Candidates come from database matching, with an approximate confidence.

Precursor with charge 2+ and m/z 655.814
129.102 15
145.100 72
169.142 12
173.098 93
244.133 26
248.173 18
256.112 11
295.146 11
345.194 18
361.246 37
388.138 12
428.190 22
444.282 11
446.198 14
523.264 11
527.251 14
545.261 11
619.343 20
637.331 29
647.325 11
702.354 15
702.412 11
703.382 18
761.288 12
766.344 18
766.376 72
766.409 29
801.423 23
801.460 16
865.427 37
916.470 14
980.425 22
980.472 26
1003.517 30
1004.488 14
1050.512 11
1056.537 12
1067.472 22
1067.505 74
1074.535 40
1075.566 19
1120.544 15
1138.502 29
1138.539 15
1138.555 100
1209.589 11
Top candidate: TAASDVEEM(ox)ITK (confidence 99%)
Modified residues: oxidation on M9 | Formula: C53H91N13O23S | Intensity explained: 58% | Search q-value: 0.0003 | Measured neutral mass: 1309.613 Da | Residues whose order the peaks leave open: E8-M9, I10-K12
Matched peaks:
129.10	y1-H2O
145.10	a2
173.10	b2
244.13	b3
361.25	y3
428.19	b5-H2O
444.28	y4-CH4SO
446.20	b5
527.25	b6-H2O
545.26	b6
637.33	y5
766.38	y6
865.43	y7
916.47	y8-CH4SO
980.47	y8
1003.52	y9-CH4SO
1067.51	y9
1074.54	y10-CH4SO
1120.54	y10-H2O
1138.54	y10
1209.59	y11

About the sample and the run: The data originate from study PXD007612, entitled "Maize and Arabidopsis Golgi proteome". Species listed for the study: Arabidopsis thaliana and Zea mays. Cleavage enzyme: trypsin. The measurements were made on TripleTOF 5600.